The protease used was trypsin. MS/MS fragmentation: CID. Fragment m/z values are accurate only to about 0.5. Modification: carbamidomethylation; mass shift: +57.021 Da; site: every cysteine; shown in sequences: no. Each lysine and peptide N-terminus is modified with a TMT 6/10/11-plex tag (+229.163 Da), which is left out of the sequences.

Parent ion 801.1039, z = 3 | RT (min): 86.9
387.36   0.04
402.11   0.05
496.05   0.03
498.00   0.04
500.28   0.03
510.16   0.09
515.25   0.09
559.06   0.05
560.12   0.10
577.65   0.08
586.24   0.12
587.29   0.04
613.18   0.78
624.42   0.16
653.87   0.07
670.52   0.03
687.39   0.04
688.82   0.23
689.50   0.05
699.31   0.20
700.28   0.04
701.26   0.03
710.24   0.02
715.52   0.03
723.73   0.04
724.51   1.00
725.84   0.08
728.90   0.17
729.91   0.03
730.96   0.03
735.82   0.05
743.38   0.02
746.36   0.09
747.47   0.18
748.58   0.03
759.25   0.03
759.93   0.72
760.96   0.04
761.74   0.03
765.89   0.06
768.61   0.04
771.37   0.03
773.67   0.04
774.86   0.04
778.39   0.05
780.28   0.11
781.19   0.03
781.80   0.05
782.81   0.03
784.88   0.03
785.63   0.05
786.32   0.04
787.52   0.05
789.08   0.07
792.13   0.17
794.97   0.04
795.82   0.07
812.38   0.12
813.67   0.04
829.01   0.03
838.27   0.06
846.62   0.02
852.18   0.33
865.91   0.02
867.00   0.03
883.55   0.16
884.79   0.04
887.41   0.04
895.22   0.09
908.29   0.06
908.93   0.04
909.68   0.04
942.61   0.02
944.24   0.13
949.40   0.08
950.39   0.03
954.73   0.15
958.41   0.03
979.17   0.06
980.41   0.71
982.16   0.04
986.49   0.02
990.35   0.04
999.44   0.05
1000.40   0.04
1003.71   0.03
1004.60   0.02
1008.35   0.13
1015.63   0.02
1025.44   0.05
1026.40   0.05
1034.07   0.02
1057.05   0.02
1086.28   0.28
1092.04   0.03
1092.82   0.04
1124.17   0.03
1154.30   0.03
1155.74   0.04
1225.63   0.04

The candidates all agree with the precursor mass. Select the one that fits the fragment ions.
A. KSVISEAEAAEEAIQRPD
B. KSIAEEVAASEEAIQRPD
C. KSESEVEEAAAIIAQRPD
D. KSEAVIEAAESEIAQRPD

C. The number of matched b and y ions is 13 for A, 12 for B, 23 for C and 12 for D.

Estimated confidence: almost certain
Peak assignments:
mz,ion
515.25,y4
586.24,y5
699.31,y6
812.38,y7
883.55,y8
577.65,y11 2+
510.16,b5 2+
560.12,b6 2+
624.42,b7 2+
688.82,b8 2+
724.51,b9 2+
759.93,b10 2+
852.18,b12 2+
944.24,b14 2+
1008.35,b15 2+
1086.28,b16 2+
747.47,y14-H2O 2+
587.29,y5 isotope
700.28,y6 isotope